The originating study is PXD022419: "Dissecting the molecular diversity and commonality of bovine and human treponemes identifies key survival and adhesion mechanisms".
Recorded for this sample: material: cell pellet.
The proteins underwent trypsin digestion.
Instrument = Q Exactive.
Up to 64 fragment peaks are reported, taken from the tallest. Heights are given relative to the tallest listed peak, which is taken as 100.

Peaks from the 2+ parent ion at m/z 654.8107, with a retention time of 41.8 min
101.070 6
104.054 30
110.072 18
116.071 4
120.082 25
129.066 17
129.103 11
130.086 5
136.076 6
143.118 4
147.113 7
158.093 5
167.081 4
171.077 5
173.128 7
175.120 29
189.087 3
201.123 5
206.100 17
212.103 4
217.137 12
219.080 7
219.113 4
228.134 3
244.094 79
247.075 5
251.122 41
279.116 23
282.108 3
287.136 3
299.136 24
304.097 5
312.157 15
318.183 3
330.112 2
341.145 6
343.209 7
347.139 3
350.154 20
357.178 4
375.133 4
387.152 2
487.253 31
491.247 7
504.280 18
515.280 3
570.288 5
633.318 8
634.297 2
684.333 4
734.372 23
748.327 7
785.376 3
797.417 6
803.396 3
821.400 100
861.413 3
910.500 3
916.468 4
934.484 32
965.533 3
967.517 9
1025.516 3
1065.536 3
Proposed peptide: AGDMLSTESLER
Est. probability: 99%
Other candidates: -
Modifications: none
Monoisotopic mass: 1307.6027 Da
Mass error: +3.1 ppm
Intensity explained: 57%
Cleavages seen: 8 of 11
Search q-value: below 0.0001
Precursor neutral mass: 1307.607 Da
Marked peaks: 101.070 = a2+, 104.054 = immonium M, 129.066 = b2+, 158.093 = y1-NH3+, 171.077 = int. ST-H2O, 173.128 = int. LS-CO, 175.120 = y1+, 189.087 = int. ST, 201.123 = int. LS, 219.080 = int. DM-CO, 244.094 = b3+, 247.075 = int. DM, 287.136 = y2-NH3+, 304.097 = int. GDM, 347.139 = a4+, 375.133 = b4+, 487.253 = y4-NH3+, 504.280 = y4+, 633.318 = y5+, 734.372 = y6+, 803.396 = y7-H2O+, 821.400 = y7+, 916.468 = y8-H2O+, 934.484 = y8+, 1065.536 = y9+